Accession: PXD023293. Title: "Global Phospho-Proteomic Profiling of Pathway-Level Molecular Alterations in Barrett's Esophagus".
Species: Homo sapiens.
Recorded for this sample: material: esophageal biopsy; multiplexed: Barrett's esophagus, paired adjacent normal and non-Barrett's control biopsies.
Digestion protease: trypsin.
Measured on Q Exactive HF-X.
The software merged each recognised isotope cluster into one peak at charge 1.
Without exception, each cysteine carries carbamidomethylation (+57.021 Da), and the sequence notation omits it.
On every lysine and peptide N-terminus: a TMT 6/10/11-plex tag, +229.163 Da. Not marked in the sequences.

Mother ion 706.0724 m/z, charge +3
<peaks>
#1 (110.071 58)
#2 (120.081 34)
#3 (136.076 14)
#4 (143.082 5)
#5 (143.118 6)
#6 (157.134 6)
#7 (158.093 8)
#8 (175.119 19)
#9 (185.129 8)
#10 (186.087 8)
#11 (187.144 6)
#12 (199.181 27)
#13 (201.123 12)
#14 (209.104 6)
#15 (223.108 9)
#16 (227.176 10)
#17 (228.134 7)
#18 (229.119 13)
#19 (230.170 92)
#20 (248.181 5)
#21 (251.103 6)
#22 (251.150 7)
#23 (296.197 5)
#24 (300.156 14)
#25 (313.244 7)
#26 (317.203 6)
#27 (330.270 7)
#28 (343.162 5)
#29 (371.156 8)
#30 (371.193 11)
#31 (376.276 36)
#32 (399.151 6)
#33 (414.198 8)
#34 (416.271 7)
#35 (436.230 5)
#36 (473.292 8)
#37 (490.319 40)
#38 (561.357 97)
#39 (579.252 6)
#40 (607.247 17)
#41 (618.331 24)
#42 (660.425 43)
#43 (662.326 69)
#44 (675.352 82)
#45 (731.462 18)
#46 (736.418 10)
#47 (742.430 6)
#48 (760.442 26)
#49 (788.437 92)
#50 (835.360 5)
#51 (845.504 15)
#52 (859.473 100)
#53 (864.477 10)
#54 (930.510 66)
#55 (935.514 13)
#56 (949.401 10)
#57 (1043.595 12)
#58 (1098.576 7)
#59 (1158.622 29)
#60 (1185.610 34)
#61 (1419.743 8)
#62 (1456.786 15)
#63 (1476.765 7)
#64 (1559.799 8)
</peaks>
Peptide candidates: {"SVSDGIAALDLNAVANK": "99%"}
Formula: C86[13C]8H160N22[15N]2O30
Error: +0.6 ppm
Backbone bonds with an ion: 15 of 16
Precursor neutral mass: 2115.195 Da
Order not fixed by the main ion series: S3-D4
Peak labels:
143.082,AA internal
157.134,IA-CO internal
158.093,NA-CO internal
185.129,IA internal
186.087,NA internal
201.123,LD-CO internal
228.134,LN internal
229.119,LD internal
230.170,intact tag
300.156,ALD internal
317.203,b1
343.162,DLN internal
371.193,AALD internal
376.276,y1
414.198,DLNA internal
416.271,b2
473.292,y2-NH3
490.319,y2
561.357,y3
618.331,b4
660.425,y4
675.352,b5
731.462,y5
760.442,a6
788.437,b6
845.504,y6
859.473,b7
930.510,b8
1043.595,b9
1158.622,b10
1456.786,b13